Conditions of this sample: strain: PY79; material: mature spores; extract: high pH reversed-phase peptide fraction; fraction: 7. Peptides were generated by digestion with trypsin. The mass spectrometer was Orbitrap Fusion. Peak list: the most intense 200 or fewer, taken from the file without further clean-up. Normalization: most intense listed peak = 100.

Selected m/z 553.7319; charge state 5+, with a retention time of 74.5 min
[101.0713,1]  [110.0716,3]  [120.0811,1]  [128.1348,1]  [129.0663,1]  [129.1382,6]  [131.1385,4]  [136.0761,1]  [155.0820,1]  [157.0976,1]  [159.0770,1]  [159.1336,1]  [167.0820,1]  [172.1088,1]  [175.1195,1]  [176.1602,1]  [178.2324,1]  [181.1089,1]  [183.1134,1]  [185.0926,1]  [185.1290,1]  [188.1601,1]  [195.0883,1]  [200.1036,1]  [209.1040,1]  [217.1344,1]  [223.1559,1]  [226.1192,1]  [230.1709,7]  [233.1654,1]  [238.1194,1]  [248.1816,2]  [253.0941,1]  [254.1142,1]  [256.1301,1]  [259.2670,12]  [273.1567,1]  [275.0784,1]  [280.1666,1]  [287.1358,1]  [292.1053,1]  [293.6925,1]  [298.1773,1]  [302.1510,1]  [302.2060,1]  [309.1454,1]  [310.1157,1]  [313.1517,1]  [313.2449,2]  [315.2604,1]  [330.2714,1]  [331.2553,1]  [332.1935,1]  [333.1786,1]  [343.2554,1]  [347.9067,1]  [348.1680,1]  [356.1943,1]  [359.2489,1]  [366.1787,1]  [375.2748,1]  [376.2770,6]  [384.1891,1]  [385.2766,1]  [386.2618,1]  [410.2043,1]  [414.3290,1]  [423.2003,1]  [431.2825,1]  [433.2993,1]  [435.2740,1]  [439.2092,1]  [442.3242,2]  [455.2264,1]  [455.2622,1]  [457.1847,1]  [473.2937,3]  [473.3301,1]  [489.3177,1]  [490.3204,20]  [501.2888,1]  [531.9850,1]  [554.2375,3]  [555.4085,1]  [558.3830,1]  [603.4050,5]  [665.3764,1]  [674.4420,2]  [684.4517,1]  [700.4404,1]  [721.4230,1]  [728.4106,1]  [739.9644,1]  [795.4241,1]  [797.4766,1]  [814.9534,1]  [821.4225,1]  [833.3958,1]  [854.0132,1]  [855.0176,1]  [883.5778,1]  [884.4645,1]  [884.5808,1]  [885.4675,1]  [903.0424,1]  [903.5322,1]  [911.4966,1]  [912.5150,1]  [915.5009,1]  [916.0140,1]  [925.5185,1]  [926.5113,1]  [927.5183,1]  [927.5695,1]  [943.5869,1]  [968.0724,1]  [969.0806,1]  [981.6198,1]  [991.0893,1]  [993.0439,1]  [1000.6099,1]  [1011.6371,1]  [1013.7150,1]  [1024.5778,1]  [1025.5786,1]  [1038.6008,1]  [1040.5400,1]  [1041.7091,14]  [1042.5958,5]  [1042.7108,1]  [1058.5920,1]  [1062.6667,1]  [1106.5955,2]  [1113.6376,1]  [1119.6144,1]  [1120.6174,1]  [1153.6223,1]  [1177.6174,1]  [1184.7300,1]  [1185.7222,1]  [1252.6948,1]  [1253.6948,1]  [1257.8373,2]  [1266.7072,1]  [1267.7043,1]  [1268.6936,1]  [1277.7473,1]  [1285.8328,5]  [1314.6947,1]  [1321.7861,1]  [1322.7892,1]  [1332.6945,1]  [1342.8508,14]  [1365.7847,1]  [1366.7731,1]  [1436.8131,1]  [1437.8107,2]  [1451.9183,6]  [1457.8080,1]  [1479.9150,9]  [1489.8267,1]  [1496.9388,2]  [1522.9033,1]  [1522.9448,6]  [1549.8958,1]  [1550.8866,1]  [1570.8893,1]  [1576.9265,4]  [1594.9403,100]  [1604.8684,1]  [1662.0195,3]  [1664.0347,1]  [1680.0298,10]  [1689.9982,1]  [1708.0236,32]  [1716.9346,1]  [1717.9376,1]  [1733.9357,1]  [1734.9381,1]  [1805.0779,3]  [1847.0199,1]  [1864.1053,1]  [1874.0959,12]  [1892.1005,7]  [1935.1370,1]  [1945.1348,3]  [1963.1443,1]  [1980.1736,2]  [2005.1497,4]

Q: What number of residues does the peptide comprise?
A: Length: 19 residues.

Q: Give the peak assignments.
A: y1 = 376.2770, y2 = 490.3204, y3 = 603.4050, y3²⁺ = 302.2060, y4 = 674.4420, b1 = 343.2554, b2 = 442.3242, b3 = 555.4085, b4 = 684.4517, b5 = 1041.7091, b7 = 1285.8328, b8 = 1342.8508, b9 = 1479.9150, b10 = 1594.9403, b11 = 1708.0236, b12 = 1805.0779, b12²⁺ = 903.0424, b13 = 1892.1005, b14 = 1963.1443, b16³⁺ = 721.4230, y1-NH3 = 359.2489, y2-NH3 = 473.2937, y3-NH3²⁺ = 293.6925, b10-H2O = 1576.9265, b13-H2O = 1874.0959, b14-H2O = 1945.1348, a1 = 315.2604, a2 = 414.3290, a5 = 1013.7150, a7 = 1257.8373, a9 = 1451.9183, a11 = 1680.0298, a13 = 1864.1053, int(PS-CO) = 157.0976, int(SA) = 159.0770, int(PS-H2O) = 167.0820, int(AQ-CO) = 172.1088, int(PS) = 185.0926, int(AL) = 185.1290, int(GH) = 195.0883, int(AQ) = 200.1036, int(PSA-H2O) = 238.1194, int(HD) = 253.0941, int(PSA) = 256.1301, int(LPS-H2O) = 280.1666, int(SAQ) = 287.1358, int(LPS) = 298.1773, int(PFG) = 302.1510, int(GHD) = 310.1157, int(HDL) = 366.1787, int(PSAQ) = 384.1891, int(GHDL) = 423.2003, int(PFGH) = 439.2092, int(PSAQA) = 455.2264, int(FGHD) = 457.1847, int(PFGHD) = 554.2375, Imm-Q = 101.0713, Imm-H = 110.0716, Imm-F = 120.0811, cleaved tag = 230.1709, reporter ion = 128.1348, reporter ion = 129.1382, reporter ion = 131.1385, b5 isotope = 1042.7108

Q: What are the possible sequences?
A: [+229.1629]-LVIEK[+229.1629]PFGHDLPSAQALNK[+229.1629], almost certain

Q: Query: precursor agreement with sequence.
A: The theoretical m/z is 553.7324, which gives an error of -0.9 ppm.

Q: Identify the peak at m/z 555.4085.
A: The m/z 555.4085 peak is b3, meaning the first 3 residues (LVI), charge 1+.

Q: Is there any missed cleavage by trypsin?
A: Zero missed sites.